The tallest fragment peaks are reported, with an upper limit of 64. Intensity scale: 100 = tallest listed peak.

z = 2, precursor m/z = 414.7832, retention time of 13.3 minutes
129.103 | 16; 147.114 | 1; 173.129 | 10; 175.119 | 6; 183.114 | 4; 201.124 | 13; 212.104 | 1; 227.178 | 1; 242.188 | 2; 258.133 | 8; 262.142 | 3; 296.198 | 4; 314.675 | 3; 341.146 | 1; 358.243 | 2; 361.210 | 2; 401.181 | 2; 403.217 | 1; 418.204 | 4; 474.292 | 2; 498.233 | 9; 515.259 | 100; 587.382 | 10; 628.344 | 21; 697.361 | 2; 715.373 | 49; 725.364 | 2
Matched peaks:
129.103	y1-H2O
147.114	y1
242.188	b2
262.142	y2
358.243	y6 2+
361.210	y3
474.292	y4
587.382	y5
Ranked matches:
1) LKLIVDK (90%)
PTMs: none
Chemical formula: C39H73N9O10
Theoretical neutral mass: 827.5480 Da
Error: +4.6 ppm
Matched intensity: 14%
Observed mass: 827.552 Da
Order taken from the database: none

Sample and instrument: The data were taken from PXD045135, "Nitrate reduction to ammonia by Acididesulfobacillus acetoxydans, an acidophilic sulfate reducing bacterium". The sample derives from Acididesulfobacillus acetoxydans. Sample conditions: strain: DSM 29876; material: cells; medium: anoxic basal medium with glycerol and yeast extract; time: mid-exponential phase; treatment: sulfate as electron acceptor (20 mM sulfate). Proteolysis was carried out with trypsin. Instrument: Orbitrap Exploris 480, HCD.